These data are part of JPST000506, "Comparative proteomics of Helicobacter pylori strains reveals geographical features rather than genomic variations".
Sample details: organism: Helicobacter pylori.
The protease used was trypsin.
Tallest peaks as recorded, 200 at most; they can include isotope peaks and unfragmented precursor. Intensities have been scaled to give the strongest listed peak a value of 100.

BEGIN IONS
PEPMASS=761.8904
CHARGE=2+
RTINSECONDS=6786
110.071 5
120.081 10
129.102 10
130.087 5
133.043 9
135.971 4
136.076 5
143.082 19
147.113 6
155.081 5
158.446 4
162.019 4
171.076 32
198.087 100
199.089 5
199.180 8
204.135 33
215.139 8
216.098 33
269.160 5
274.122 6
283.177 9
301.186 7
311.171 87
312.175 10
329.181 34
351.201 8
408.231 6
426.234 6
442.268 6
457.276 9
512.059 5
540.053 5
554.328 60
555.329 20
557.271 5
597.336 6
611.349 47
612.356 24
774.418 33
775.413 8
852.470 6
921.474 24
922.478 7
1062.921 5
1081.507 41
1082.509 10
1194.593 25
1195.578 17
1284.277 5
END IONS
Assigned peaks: 120.081 = imm. F | 129.102 = y(1)-18 | 130.087 = y(1)-17 | 133.043 = imm. C(cam) | 136.076 = imm. Y | 147.113 = y(1) | 155.081 = internal GP | 198.087 = b(2)-18 | 199.089 = b(2)-18 isotope | 204.135 = y(2) | 215.139 = internal TI | 216.098 = b(2) | 274.122 = internal LC(+57.02) | 301.186 = a(3) | 311.171 = b(3)-18 | 312.175 = b(3)-18 isotope | 329.181 = b(3) | 351.201 = internal PPGV | 442.268 = b(4) | 457.276 = y(5) | 554.328 = y(6) | 555.329 = y(6) isotope | 611.349 = y(7) | 612.356 = y(7) isotope | 774.418 = y(8) | 921.474 = y(9) | 922.478 = y(9) isotope | 1081.507 = y(10) | 1082.509 = y(10) isotope | 1194.593 = y(11)
Assignment: (+57.02)-GTILC(+57.02)FYGPPGVGK
Conf.: more likely than not